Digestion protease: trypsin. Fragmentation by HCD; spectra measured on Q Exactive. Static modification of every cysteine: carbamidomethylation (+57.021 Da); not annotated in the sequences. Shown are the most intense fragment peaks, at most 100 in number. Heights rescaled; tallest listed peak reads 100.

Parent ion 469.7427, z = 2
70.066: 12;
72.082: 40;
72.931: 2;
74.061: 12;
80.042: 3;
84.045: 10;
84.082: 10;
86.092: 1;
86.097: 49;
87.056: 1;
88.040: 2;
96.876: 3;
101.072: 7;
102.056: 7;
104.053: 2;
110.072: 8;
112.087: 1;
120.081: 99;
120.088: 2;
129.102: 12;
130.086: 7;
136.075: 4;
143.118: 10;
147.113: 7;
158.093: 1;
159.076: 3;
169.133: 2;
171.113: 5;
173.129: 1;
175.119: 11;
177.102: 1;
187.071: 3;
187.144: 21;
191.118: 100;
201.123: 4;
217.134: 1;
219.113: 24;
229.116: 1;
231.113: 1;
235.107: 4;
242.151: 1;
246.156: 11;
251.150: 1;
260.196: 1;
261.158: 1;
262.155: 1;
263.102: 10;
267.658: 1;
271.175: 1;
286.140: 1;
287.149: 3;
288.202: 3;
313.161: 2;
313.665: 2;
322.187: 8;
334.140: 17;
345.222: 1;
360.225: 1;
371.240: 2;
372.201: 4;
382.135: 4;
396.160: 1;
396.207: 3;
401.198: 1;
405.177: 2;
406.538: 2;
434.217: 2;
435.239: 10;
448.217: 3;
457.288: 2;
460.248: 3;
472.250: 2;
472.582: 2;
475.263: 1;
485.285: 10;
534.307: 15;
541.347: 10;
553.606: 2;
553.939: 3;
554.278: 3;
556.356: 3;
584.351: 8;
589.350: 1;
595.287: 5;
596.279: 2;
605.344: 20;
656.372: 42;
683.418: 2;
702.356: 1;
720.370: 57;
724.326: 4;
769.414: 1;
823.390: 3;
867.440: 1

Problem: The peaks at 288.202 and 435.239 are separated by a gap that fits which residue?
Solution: Observed difference: 147.037. Matching residue: methionine (M) with oxidation. Residue mass: 147.035.

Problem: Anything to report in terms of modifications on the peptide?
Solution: Yes, modified as follows: oxidation on M6.

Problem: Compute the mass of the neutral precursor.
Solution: 937.471 Da, found by subtracting 1.00728 from the m/z and multiplying the difference by 2.

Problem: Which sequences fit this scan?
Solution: AFDAVM[Oxidation]LR
Probability correct: 99%

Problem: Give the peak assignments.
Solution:
y1 175.119
y2 288.202
y3 435.239
y4 534.307
y4^2 267.658
y5 605.344
y6 720.370
y7 867.440
b2 219.113
b3 334.140
b4 405.177
y1-NH3 158.093
y2-NH3 271.175
y3-CH4SO 371.240
y5-CH4SO 541.347
y6-CH4SO 656.372
y6-H2O 702.356
a2 191.118
int. AV-CO 143.118
int. DA-CO 159.076
int. AV 171.113
int. DA 187.071
int. FD-CO 235.107
int. FD 263.102
int. DAV 286.140
Imm-V 72.082
Imm-L/I 86.097
Imm-D 88.040
Imm-M 104.053
Imm-R-NH3 112.087
Imm-F 120.081

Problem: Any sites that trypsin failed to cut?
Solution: It has none.

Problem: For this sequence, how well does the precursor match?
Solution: Error +1.8 ppm vs. calculated m/z 469.7418.

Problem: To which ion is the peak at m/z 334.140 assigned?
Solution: Ion b3 is the peak at m/z 334.140: the first 3 residues (AFD), charge 1+.